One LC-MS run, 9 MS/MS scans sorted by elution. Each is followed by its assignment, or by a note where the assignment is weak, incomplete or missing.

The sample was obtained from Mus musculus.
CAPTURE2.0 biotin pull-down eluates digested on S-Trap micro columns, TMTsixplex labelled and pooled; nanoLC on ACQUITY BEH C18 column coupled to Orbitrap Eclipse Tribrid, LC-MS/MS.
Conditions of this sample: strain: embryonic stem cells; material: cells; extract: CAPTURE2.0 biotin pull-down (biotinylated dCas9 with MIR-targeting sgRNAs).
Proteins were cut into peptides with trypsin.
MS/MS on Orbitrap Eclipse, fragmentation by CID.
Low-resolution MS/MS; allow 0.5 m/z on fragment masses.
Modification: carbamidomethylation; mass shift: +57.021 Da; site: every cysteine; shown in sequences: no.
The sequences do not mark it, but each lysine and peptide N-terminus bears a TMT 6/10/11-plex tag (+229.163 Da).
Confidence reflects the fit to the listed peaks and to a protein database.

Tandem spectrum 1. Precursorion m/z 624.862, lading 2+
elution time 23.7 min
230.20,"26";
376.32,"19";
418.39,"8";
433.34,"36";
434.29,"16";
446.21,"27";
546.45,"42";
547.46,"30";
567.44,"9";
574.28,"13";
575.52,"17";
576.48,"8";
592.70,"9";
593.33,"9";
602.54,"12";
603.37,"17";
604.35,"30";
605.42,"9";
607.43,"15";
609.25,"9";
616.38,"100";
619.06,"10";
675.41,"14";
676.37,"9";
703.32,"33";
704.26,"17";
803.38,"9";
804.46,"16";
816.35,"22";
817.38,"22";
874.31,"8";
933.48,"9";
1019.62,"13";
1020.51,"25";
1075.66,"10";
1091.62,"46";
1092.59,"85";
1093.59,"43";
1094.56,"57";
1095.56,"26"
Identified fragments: 376.32 (y1+), 574.28 (y3+), 703.32 (y4+), 804.46 (y5+), 546.45 (b3+), 675.41 (b4+), 704.26 (y4+ isotope)
Putative peptide: NTTEPTK [possible]

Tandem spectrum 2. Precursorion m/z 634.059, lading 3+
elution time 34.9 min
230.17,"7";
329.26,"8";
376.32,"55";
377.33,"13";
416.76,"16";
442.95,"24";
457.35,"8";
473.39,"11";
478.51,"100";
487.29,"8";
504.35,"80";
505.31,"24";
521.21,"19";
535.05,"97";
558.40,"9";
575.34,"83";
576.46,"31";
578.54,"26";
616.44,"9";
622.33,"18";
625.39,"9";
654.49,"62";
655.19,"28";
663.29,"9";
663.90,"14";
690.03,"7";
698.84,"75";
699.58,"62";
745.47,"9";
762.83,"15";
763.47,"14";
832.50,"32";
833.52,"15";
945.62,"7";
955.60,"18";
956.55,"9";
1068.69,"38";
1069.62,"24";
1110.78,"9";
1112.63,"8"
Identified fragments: 376.32 (y1+), 745.47 (y4+), 945.62 (y6+), 473.39 (y6++), 442.95 (b4++), 955.60 (b5+), 478.51 (b5++), 578.54 (b7++), 762.83 (b10++), 377.33 (y1+ isotope), 956.55 (b5+ isotope)
Putative peptide: KSLPASITMHK [unlikely]; or KSLPAISTMHK [unlikely]

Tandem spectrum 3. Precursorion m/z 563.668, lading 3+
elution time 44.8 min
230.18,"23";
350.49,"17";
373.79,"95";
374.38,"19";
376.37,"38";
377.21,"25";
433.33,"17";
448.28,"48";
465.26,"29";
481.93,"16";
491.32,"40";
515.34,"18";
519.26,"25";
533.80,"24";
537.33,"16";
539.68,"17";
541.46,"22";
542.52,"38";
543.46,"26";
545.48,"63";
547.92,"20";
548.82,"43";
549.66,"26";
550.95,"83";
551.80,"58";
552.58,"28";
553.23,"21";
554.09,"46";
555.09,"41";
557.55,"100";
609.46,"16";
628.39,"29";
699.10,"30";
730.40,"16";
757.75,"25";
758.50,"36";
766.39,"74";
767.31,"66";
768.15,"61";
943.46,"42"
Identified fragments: no assignments
Putative peptide: unknown

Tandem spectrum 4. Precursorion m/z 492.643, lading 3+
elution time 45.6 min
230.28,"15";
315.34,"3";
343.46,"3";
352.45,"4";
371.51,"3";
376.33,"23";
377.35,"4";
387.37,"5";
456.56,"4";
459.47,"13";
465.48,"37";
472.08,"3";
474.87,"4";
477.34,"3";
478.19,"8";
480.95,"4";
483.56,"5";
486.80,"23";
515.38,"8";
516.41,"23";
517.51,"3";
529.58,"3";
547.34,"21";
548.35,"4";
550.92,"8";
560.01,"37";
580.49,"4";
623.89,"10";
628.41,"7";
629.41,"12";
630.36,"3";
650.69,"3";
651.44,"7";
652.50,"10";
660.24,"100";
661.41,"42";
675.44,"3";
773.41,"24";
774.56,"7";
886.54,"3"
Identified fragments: no assignments
Putative peptide: unidentified

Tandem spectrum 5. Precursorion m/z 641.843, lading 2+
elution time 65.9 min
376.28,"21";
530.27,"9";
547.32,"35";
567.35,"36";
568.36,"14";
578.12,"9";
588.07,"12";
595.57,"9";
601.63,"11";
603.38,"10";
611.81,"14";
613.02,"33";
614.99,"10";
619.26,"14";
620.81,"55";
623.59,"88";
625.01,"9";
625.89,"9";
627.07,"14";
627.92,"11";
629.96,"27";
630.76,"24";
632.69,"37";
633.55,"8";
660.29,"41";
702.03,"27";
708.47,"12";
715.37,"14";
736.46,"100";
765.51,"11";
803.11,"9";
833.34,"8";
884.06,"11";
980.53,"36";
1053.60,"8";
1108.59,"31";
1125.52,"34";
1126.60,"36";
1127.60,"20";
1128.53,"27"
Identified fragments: no assignments
Putative peptide: no reliable match

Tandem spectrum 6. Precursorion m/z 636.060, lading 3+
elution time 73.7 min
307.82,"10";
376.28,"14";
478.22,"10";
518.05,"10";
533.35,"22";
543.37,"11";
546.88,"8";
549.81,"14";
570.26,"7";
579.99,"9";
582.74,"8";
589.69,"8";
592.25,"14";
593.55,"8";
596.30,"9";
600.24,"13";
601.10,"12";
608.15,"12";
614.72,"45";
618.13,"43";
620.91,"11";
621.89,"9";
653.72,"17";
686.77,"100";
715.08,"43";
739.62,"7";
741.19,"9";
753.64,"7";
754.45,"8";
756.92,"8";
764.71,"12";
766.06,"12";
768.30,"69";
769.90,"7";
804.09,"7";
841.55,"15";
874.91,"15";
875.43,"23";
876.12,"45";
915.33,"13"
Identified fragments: no assignments
Putative peptide: no confident match

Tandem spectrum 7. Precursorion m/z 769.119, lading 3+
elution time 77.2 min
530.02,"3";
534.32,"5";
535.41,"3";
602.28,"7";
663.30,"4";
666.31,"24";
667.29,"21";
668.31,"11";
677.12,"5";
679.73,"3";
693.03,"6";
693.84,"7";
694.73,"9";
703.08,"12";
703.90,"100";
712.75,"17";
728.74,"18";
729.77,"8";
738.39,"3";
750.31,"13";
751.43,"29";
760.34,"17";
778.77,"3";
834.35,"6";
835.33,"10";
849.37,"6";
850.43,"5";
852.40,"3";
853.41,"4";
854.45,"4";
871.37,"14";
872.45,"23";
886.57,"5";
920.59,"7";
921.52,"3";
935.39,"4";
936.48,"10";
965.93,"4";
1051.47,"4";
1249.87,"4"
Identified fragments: no assignments
Putative peptide: none found

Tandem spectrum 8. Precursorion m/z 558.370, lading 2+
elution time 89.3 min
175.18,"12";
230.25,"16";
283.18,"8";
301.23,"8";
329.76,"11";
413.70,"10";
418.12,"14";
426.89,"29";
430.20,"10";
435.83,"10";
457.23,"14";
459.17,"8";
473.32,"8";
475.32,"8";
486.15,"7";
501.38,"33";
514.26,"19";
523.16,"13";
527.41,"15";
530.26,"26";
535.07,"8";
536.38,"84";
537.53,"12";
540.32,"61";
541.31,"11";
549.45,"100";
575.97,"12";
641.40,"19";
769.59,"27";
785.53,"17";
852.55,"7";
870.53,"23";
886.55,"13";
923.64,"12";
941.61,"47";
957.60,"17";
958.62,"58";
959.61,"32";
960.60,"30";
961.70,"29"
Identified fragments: no assignments
Putative peptide: no reliable match

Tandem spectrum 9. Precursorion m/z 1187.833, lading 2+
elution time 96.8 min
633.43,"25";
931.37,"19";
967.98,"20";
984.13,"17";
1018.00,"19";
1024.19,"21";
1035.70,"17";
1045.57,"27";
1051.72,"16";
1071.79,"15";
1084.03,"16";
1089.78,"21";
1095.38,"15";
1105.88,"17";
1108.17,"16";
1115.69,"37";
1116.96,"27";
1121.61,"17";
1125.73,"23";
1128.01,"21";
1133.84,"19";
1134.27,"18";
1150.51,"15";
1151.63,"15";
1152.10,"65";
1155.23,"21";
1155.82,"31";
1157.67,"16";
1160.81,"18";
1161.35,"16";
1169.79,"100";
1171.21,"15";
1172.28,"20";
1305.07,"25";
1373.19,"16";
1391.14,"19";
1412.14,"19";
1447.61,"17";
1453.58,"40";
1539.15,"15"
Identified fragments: no assignments
Putative peptide: unidentified